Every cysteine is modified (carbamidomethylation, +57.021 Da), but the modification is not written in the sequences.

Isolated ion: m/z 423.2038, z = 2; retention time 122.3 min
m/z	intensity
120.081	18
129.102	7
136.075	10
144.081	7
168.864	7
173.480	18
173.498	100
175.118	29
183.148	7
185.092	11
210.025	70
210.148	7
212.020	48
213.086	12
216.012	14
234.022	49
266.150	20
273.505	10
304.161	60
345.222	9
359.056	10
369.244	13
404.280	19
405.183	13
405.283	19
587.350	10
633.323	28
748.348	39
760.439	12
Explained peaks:
175.12 y1 +R
304.16 y2 +E
633.32 y5 +LSE
213.09 b2 +DP
185.09 a2
Assignment: DPLSEER
Confidence: medium
Also possible: n/a
Measured neutral mass: 844.393 Da

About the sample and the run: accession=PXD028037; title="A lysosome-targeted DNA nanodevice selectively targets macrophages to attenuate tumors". The origin of the sample is Mus musculus. Enzymatic digestion was performed using trypsin. Mass spectrometer Orbitrap Fusion Lumos, fragmentation HCD.